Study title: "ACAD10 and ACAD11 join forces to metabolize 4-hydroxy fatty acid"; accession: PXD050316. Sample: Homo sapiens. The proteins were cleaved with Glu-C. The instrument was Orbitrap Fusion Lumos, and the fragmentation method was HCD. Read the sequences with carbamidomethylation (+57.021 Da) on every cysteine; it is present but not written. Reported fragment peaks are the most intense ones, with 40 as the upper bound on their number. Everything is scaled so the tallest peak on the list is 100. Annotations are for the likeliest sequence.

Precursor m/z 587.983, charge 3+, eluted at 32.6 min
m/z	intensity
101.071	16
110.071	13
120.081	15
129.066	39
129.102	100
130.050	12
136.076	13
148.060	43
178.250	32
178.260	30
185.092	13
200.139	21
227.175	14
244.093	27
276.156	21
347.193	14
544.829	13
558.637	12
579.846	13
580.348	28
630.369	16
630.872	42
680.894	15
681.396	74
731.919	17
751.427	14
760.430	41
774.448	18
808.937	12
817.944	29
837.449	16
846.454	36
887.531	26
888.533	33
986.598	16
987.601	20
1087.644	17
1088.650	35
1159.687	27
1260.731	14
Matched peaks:
148.060 → y1
129.066 → b2
244.093 → b3
887.531 → y8
276.156 → y2
987.601 → y9 M+1
774.448 → y7
1087.644 → y10
986.598 → y9
630.369 → y12²⁺
101.071 → a2
680.894 → y13²⁺
347.193 → y3
579.846 → y11²⁺
130.050 → y1-H2O
Leading candidate: AGDGTTTATVLARSIAKE, probability 0.99
Monoisotopic mass: 1760.9268 Da; Matched intensity: 31%; Bond coverage: 12 of 17; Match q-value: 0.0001; Protein: 60 kDa heat shock protein, mitochondrial (HSPD1, P10809); Residues: 109-126; Protein's organism: Homo sapiens; Precursor neutral mass: 1760.927 Da; Stretches of unproven order: A1-G2, G4-T5, A12-I15